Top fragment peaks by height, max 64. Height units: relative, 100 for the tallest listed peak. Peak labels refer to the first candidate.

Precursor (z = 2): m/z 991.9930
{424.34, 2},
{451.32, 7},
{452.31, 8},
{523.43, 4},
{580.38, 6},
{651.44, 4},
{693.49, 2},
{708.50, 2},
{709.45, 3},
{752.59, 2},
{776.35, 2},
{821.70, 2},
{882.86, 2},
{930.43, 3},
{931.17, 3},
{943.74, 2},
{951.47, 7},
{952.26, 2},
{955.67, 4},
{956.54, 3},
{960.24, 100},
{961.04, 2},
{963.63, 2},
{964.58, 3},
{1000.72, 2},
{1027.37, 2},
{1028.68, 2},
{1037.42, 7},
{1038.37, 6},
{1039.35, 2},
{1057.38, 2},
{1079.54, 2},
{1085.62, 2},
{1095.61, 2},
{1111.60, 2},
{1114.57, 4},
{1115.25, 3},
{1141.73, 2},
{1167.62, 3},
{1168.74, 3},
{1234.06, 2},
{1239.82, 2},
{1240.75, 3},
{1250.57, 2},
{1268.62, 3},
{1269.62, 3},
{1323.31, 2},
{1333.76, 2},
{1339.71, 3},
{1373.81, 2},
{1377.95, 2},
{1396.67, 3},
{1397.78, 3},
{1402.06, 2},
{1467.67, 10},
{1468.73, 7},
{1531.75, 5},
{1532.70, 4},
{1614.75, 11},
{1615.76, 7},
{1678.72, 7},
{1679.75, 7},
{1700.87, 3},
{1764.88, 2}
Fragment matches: y3 +YLR = 451.32, y4 +E = 580.38, y5 +E = 709.45, y7 +FV = 955.67, y12 = 1531.75, b1 +(itraq8)-F = 452.31, b2 +A = 523.43, b3 +Q = 651.44, b6 +TM(ox)E = 1028.68, b11-NH3 = 1678.72, a1 = 424.34, b11-NH3 M+1 = 1679.75
Interpretation: (itraq8)-FAQTM(ox)EFVEEYLR (confidence 0.90)
Formula: C83[13C]7H135N20[15N]O27S
Precursor mass error: -2.4 ppm
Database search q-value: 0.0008
Stretches of unproven order: T4-E6, F7-V8, Y11-R13

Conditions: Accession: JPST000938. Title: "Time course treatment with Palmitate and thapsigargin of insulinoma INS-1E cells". Source species: Rattus rattus. Sample conditions: material: INS-1E insulinoma cells; strain: INS-1E. Digestion enzyme: trypsin. Fragmentation was carried out by CID, with LTQ Orbitrap Velos as the instrument. MS2 resolution: low (0.5 m/z tolerance).